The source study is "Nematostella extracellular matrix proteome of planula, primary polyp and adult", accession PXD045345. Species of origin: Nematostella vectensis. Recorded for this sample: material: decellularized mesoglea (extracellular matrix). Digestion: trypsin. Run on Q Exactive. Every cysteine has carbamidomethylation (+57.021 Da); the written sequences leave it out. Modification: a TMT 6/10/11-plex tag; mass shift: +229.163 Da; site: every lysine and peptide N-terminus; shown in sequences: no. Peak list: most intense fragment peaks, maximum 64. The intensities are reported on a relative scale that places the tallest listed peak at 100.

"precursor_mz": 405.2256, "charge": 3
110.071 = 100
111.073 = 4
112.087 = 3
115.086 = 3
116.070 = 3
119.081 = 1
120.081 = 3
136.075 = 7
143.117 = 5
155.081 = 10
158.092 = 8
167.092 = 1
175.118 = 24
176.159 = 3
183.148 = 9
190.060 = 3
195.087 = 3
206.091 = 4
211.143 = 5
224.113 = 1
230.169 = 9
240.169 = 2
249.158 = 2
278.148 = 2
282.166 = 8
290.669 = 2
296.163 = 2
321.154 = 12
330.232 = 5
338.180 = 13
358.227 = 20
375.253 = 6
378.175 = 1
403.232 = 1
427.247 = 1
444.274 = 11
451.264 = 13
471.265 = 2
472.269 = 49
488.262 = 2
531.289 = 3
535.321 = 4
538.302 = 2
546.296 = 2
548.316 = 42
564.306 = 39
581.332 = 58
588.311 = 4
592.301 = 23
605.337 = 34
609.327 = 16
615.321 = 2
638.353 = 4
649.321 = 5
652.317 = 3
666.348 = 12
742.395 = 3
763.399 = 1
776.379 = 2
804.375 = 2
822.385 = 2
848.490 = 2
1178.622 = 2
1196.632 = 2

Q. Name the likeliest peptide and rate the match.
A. QNHGPIYR 99%

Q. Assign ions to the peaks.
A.
mz,ion
110.071,Imm-H
581.332,a3
472.269,b2
548.316,y4
605.337,y5
175.118,y1
592.301,b3-NH3
358.227,b1
609.327,b3
338.180,y2
451.264,y3
666.348,b4
321.154,y2-NH3
444.274,a2
155.081,internal GP
183.148,internal PI-CO
230.169,cleaved tag
158.092,y1-NH3
136.075,Imm-Y
649.321,b4-NH3
211.143,internal PI
330.232,a1
588.311,y5-NH3
638.353,a4
111.073,Imm-H+i
742.395,y6
531.289,y4-NH3
112.087,Imm-R-NH3
195.087,internal HG
296.163,b3-H2O^2
167.092,internal HG-CO
763.399,b5

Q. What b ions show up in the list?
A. b1, b2, b3, b4 and b5.

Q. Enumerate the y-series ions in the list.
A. y1, y2, y3, y4, y5 and y6.